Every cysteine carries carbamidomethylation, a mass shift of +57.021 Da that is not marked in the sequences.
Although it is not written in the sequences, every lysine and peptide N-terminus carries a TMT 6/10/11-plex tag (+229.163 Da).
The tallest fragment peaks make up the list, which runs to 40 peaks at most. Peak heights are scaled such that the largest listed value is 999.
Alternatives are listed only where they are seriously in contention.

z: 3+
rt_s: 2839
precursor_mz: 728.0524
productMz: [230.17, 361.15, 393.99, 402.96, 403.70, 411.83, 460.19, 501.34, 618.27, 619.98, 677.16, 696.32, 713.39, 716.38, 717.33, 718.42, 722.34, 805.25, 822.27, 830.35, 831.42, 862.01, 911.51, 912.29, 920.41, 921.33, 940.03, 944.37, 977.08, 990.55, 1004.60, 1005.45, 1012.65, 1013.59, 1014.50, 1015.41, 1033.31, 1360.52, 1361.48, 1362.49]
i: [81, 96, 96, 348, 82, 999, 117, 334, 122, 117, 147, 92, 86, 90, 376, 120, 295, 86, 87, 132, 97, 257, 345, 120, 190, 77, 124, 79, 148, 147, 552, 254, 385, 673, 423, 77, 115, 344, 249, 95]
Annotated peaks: {"822.27": "y(6)", "411.83": "y(6)++", "619.98": "y(10)++", "911.51": "y(16)++", "361.15": "b(1)", "618.27": "b(4)", "717.33": "b(5)", "830.35": "b(6)", "944.37": "b(7)", "501.34": "b(8)++", "1360.52": "b(11)", "940.03": "b(15)++", "1004.60": "b(16)++", "805.25": "y(6)-NH3", "920.41": "y(7)-NH3", "460.19": "y(3) or b(2)", "677.16": "y(11)++ or y(5)-NH3", "862.01": "y(15)++ or b(14)++", "722.34": "parent-H2O+++", "718.42": "b(5) isotope", "921.33": "y(7)-NH3 isotope", "1361.48": "b(11) isotope"}
Ranking: {"MVSAVLNGMLDQSFRER": "99%"}
Formula: C90[13C]4H157N26[15N]O28S2
Mass error: +5.3 ppm
Cleavages seen: 9 of 16
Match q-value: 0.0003
From protein: DNA-dependent protein kinase catalytic subunit (PRKDC, P78527)
Location: 1592-1608
Species: Homo sapiens
Residues the ladder does not order: V2-A4, M9-D11, Q12-R15

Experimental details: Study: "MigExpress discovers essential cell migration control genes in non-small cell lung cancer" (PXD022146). The sample is from Homo sapiens. Recorded for this sample: material: cultured cells (cell lysate); medium: RPMI with 10% FBS. Cleavage enzyme: trypsin. Peptides were fragmented with CID and the spectra were recorded on Orbitrap Fusion Lumos. The fragment scans are low resolution (about ±0.5 m/z).